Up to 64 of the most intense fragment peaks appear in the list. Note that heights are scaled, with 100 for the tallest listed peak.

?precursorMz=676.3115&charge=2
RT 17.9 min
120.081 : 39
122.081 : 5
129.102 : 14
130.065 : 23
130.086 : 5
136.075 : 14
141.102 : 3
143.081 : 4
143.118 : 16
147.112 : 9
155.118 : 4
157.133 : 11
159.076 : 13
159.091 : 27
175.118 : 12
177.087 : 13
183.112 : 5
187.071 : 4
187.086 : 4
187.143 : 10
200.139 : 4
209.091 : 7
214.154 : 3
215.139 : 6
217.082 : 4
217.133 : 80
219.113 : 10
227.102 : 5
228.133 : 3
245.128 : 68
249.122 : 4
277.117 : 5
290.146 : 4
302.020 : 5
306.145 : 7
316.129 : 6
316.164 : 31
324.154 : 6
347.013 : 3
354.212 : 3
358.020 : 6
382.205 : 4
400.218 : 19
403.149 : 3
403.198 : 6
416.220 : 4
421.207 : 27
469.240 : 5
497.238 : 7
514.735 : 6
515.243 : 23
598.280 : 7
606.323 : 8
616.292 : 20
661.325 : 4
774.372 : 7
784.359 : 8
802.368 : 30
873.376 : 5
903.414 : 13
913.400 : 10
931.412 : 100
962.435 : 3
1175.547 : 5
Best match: KAADETWEPFAS
Chance of being right: 0.98
Modified residues: none
Precursor error: -0.6 ppm
Explained intensity: 71%
Bonds covered: 7 of 11
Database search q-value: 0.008
Protein match: Transthyretin (TTR, O46375)
Taxon: Bos taurus
Precursor neutral mass: 1350.608 Da
Specificity: one end was not made by the enzyme
Residues the ladder does not order: K1-A2, A3-E5, A11-S12
Peak annotations:
120.081: imm(F)
143.081: int AA
159.076: y2-H2O
159.091: imm(W)
177.087: y2
183.112: b2-NH3
187.071: int AD
200.139: b2
209.091: int EP-H2O
217.133: int PF-CO
219.113: int FA
227.102: int EP
245.128: int PF
306.145: y3-H2O
316.129: int WE
316.164: int PFA
324.154: y3
403.198: y4-H2O
421.207: y4
497.238: b5-H2O
514.735: b9^2
515.243: b5
598.280: b6-H2O
616.292: b6
774.372: a7
784.359: b7-H2O
802.368: b7
903.414: a8
913.400: b8-H2O
931.412: b8

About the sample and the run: The sample was taken from Mus musculus. The peptides result from digestion with trypsin. The instrument was Q Exactive, and the fragmentation method was HCD.